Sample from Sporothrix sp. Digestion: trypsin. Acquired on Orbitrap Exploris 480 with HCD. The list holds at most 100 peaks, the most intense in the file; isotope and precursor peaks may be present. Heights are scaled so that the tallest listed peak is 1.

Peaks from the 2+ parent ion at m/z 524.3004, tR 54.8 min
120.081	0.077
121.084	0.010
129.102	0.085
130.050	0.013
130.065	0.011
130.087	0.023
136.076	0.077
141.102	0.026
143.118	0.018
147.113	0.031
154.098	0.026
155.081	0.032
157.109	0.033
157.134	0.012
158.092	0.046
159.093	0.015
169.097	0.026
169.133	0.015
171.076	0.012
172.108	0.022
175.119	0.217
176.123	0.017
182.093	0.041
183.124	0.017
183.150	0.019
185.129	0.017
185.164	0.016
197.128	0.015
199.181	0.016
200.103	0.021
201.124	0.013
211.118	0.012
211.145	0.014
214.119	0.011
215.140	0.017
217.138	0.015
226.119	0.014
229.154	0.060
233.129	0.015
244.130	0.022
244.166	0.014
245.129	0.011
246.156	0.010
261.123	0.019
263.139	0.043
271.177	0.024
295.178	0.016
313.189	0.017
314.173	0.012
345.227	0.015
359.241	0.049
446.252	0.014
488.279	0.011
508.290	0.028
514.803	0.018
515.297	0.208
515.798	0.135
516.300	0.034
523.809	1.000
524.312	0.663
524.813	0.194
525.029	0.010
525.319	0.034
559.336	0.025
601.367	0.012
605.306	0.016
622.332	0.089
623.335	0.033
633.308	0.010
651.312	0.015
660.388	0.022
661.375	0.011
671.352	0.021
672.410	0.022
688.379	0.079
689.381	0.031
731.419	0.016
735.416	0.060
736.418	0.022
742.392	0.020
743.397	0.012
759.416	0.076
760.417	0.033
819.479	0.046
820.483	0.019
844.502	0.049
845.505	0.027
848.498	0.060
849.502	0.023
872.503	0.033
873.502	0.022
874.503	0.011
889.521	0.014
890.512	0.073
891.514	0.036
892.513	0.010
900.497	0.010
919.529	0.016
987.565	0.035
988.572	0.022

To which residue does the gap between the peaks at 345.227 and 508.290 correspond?
Spacing 163.063 -> tyrosine (Y), residue mass 163.063.

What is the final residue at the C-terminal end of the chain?
Arginine, symbol R.

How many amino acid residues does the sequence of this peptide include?
It has 9 residues.

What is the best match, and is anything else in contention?
QALINYVAR (confident, 99%)

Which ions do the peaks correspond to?
136.076 (imm(Y)), 157.109 (y_1-H2O), 158.092 (y_1-NH3), 172.108 (a_2), 175.119 (y_1), 176.123 (y_1 13C), 182.093 (b_2-H2O), 200.103 (b_2), 246.156 (y_2), 295.178 (b_3-H2O), 313.189 (b_3), 345.227 (y_3), 508.290 (y_4), 515.297 (prec-H2O^2+), 515.798 (prec-H2O^2+ 13C), 516.300 (prec-H2O^2+ 13C2), 605.306 (y_5-NH3), 622.332 (y_5), 623.335 (y_5 13C), 735.416 (y_6), 736.418 (y_6 13C), 848.498 (y_7), 849.502 (y_7 13C), 919.529 (y_8)

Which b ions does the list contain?
b2 and b3.

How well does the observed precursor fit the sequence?
m/z (calc) = 524.3009; error = -1.0 ppm.